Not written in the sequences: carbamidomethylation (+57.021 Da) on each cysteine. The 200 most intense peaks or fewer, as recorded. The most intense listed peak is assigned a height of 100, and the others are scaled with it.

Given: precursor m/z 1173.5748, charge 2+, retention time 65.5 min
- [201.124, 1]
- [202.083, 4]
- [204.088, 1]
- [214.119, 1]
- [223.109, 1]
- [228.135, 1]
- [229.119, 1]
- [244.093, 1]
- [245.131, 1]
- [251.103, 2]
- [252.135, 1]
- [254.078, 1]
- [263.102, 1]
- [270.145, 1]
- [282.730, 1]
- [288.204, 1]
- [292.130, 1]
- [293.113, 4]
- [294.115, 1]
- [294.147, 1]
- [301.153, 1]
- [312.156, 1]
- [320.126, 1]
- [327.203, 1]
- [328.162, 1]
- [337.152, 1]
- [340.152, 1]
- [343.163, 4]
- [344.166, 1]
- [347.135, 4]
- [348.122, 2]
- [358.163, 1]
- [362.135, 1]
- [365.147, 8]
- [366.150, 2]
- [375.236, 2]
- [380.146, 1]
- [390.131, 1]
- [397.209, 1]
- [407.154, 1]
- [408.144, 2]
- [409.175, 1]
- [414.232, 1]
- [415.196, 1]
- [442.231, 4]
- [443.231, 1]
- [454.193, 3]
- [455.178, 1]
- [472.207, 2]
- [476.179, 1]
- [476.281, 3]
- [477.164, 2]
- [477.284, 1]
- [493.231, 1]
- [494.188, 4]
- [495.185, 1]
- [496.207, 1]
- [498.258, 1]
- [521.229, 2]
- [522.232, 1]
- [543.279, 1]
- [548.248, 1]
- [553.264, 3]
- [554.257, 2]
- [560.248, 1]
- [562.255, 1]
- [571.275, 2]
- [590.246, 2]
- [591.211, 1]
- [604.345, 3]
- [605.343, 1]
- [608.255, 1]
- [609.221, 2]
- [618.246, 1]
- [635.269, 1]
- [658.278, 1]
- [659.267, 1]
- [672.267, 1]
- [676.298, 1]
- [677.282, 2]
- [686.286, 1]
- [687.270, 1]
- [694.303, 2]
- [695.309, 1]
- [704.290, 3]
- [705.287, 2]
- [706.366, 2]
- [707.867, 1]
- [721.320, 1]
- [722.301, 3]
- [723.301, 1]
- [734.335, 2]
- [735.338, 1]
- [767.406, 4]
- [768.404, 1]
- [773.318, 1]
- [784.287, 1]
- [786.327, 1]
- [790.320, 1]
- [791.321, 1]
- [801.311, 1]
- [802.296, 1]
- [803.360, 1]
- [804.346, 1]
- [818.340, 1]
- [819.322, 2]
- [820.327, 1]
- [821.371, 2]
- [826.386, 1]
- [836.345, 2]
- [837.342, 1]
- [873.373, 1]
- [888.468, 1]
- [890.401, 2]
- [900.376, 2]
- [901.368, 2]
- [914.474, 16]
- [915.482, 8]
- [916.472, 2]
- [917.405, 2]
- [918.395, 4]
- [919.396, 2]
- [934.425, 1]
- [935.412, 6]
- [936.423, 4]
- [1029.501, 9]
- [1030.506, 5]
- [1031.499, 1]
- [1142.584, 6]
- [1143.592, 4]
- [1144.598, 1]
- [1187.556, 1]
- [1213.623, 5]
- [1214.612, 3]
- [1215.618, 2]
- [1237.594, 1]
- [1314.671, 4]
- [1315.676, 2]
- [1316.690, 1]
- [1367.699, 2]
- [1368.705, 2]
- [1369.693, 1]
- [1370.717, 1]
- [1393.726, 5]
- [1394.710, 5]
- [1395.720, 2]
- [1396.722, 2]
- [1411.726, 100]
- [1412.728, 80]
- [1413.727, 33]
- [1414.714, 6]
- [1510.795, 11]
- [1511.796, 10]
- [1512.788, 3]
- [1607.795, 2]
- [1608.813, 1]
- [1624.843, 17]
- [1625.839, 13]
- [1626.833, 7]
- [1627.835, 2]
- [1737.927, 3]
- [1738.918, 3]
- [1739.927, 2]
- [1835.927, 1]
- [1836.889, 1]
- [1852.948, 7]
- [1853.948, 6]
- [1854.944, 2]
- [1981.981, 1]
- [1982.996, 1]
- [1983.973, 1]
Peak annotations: 288.204 [y2 +LR], 375.236 [y3 +S], 476.281 [y4 +T], 604.345 [y5 +Q], 767.406 [y6 +Y], 914.474 [y7 +F], 1029.501 [y8 +D], 1142.584 [y9 +L], 1213.623 [y10 +A], 1314.671 [y11 +T], 1411.726 [y12 +P], 706.366 [y12^2], 1510.795 [y13 +V], 1624.843 [y14 +N], 1737.927 [y15 +L], 1852.948 [y16 +N[Deamidated]], 1981.981 [y17 +E], 202.083 [b2 +NS], 365.147 [b3 +Y], 494.188 [b4 +E], 609.221 [b5 +N[Deamidated]], 722.301 [b6 +L], 836.345 [b7 +N], 935.412 [b8 +V], 1393.726 [y12-18], 1394.710 [y12-17], 1835.927 [y16-17], 347.135 [b3-18], 348.122 [b3-17], 476.179 [b4-18], 477.164 [b4-17], 591.211 [b5-18], 704.290 [b6-18], 818.340 [b7-18], 819.322 [b7-17], 917.405 [b8-18], 337.152 [a3], 694.303 [a6], 201.124 [SL internal], 214.119 [NV internal], 223.109 [SY-28 internal], 228.135 [LN internal], 229.119 [N[Deamidated]L internal], 251.103 [SY internal], 252.135 [PTA-18 internal], 263.102 [DF internal], 270.145 [PTA internal], 292.130 [YQ internal], 293.113 [YE internal], 327.203 [LNV internal], 340.152 [EN[Deamidated]L-18 internal], 343.163 [N[Deamidated]LN internal], 358.163 [EN[Deamidated]L internal], 362.135 [SYE-18 internal], 380.146 [SYE internal], 390.131 [YEN[Deamidated]-18 internal], 408.144 [YEN[Deamidated] internal], 442.231 [N[Deamidated]LNV internal], 472.207 [EN[Deamidated]LN internal], 498.258 [PTALD internal], 521.229 [YEN[Deamidated]L internal], 294.115 [YE internal+i], 344.166 [N[Deamidated]LN internal+i], 366.150 [b3+i], 443.231 [N[Deamidated]LNV internal+i], 477.284 [y4+i], 522.232 [YEN[Deamidated]L internal+i], 605.343 [y5+i], 695.309 [a6+i], 723.301 [b6+i], 768.404 [y6+i], 820.327 [b7-17+i], 837.342 [b7+i], 915.482 [y7+i], 936.423 [b8+i], 1030.506 [y8+i], 1143.592 [y9+i], 1144.598 [y9+2i], 1315.676 [y11+i], 1316.690 [y11+2i], 1395.720 [y12-17+i], 1396.722 [y12-17+2i], 1412.728 [y12+i], 1413.727 [y12+2i], 1511.796 [y13+i], 1512.788 [y13+2i], 1625.839 [y14+i], 1626.833 [y14+2i], 1627.835 [y14+3i], 1738.918 [y15+i], 1739.927 [y15+2i], 1853.948 [y16+i], 1854.944 [y16+2i], 1982.996 [y17+i]
Proposed peptide: NSYEN[Deamidated]LNVPTALDFYQTSLR - secure
PTMs: deamidation on N5; Error: +7.5 ppm; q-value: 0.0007; Species: Galleria mellonella; Neutral mass: 2345.135 Da; Order taken from the database: N1-S2, L19-R20

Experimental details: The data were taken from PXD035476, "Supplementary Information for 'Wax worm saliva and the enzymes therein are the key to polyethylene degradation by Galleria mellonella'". The sample originates from Galleria mellonella. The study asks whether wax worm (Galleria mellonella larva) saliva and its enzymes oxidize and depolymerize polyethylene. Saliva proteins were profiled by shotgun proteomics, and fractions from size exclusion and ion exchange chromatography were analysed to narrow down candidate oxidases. The sample: material: saliva; time: larva; medium: beeswax. Proteins were cut into peptides with trypsin. Instrument used: Q Exactive HF.